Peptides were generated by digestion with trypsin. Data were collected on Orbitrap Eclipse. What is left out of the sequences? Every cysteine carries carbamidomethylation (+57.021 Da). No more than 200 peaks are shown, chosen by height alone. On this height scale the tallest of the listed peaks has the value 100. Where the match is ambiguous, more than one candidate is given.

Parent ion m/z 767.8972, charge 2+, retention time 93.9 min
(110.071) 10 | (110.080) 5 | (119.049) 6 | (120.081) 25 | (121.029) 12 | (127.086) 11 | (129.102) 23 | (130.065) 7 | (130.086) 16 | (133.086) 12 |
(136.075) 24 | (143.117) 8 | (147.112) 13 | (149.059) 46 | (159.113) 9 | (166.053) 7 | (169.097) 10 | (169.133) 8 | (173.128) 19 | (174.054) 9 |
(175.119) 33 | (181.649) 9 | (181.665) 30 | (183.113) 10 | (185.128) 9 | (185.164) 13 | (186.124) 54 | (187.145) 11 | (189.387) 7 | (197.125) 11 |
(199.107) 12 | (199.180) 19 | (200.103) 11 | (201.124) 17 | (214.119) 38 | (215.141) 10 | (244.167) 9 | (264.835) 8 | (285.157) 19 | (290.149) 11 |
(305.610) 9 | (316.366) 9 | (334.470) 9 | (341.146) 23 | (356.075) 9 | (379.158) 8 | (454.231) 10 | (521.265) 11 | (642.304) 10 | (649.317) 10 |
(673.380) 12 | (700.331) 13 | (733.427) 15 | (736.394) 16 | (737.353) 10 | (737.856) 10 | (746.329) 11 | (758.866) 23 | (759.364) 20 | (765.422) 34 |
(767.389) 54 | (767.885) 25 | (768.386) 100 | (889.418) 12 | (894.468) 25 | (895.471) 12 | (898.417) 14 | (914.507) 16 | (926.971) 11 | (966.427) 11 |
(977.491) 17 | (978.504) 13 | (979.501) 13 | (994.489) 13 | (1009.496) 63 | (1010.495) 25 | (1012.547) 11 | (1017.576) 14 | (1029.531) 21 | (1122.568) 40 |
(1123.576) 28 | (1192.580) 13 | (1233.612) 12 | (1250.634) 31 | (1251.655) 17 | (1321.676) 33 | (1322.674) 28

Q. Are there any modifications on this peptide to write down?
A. No modification to report.

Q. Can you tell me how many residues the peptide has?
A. 14 residues long.

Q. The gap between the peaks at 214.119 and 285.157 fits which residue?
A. Gap of 71.038 observed, consistent with residue mass 71.037 for alanine (A).

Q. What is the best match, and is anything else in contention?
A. NVAQLDEFATLASR
Confidence in the match: 0.99

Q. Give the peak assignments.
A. 120.081 [F immonium]; 175.119 [y1]; 186.124 [a2]; 214.119 [b2]; 285.157 [b3]; 765.422 [y7]; 894.468 [y8]; 895.471 [y8 isotope]; 1009.496 [y9]; 1010.495 [y9 isotope]; 1122.568 [y10]; 1123.576 [y10 isotope]; 1233.612 [y11-NH3]; 1250.634 [y11]; 1321.676 [y12]; 1322.674 [y12 isotope]

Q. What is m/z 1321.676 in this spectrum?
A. The ion y12 gives the peak at m/z 1321.676; it corresponds to the last 12 residues (AQLDEFATLASR), charge 1+.

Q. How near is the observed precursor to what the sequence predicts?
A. The m/z should be 767.8966 in theory, so the error is +0.7 ppm.